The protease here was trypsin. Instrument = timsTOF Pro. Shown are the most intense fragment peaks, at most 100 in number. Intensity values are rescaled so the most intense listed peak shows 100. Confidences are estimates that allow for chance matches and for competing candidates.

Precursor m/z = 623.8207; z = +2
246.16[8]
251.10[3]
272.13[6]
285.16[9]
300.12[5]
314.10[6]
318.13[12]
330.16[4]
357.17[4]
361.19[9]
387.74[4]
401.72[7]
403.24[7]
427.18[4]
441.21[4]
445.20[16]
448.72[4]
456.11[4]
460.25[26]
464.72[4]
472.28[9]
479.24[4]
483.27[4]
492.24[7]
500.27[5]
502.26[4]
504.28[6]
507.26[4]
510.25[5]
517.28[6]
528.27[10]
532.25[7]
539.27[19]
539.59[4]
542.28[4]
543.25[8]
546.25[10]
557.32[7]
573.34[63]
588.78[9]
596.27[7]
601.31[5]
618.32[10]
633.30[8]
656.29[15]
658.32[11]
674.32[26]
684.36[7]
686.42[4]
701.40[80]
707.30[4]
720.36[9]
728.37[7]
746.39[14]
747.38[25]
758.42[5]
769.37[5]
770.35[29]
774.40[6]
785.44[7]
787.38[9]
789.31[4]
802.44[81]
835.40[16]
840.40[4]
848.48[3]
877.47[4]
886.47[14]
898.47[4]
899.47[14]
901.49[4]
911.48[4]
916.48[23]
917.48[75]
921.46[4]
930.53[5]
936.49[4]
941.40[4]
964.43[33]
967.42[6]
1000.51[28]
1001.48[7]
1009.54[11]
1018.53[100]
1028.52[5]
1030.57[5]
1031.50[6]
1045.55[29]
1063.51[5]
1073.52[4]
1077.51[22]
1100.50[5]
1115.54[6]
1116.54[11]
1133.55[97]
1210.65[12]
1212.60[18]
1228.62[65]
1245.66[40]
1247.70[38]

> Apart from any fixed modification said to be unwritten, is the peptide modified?
No modifications to list.

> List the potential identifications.
IDTDTQIVDAR, probability 99%

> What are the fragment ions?
246.16,y2
318.13,internal-TDT
330.16,b3
361.19,y3
401.72,y7++
427.18,b4-H2O
445.20,b4
460.25,y4
546.25,b5
573.34,y5
656.29,b6-H2O
684.36,y6-NH3
701.40,y6
769.37,b7-H2O
770.35,b7-NH3
787.38,b7
802.44,y7
899.47,y8-H2O
917.48,y8
1000.51,y9-H2O
1001.48,b9
1018.53,y9
1115.54,y10-H2O
1116.54,y10-NH3
1133.55,y10

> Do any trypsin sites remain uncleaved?
Count: 0.